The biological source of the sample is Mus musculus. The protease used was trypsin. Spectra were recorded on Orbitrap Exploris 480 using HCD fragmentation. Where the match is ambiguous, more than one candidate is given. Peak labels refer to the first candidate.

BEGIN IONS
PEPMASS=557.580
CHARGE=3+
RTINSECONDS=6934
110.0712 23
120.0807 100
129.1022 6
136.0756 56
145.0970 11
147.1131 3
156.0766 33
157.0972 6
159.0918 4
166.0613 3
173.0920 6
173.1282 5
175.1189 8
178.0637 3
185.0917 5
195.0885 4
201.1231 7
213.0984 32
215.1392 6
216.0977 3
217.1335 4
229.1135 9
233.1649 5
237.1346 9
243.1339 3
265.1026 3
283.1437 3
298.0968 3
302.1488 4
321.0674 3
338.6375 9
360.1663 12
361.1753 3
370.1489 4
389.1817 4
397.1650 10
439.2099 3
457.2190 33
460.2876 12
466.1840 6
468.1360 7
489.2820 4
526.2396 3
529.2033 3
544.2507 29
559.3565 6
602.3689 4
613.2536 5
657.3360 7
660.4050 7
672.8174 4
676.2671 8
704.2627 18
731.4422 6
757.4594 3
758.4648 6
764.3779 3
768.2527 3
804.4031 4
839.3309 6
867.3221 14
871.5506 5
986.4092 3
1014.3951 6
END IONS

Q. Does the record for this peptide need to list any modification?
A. Yes. Present: carbamidomethylation on C3 and carbamidomethylation on C4.

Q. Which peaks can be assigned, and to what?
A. 156.0766 -> y1 +H, 213.0984 -> y2 +G, 360.1663 -> y3 +F, 457.2190 -> y4 +P, 229.1135 -> y4 2+, 544.2507 -> y5 +S, 657.3360 -> y6 +I, 804.4031 -> y7 +F, 237.1346 -> b2 +VH, 397.1650 -> b3 +C(+57.02), 704.2627 -> b5 +C(+57.02)F, 867.3221 -> b6 +Y, 1014.3951 -> b7 +F, 195.0885 -> y2-H2O, 439.2099 -> y4-H2O, 526.2396 -> y5-H2O, 676.2671 -> a5, 839.3309 -> a6, 157.0972 -> int. SP-CO, 173.1282 -> int. IS-CO, 185.0917 -> int. SP, 201.1231 -> int. IS, 298.0968 -> int. HC(+57.02), 302.1488 -> int. PFG, 321.0674 -> int. C(+57.02)C(+57.02), 389.1817 -> int. SPFG, 468.1360 -> int. C(+57.02)C(+57.02)F, 110.0712 -> Imm-H, 120.0807 -> Imm-F, 136.0756 -> Imm-Y

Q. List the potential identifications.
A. VHC(+57.02)C(+57.02)FYFISPFGH
Reliability: 99%
Next best: none

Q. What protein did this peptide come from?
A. Septin-2 (Septin2, P42208), residues 146 to 158.

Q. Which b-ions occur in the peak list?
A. b2, b3, b5, b6 and b7.

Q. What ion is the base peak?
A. Ion Imm-F is the peak at m/z 120.0807: the immonium ion of phenylalanine.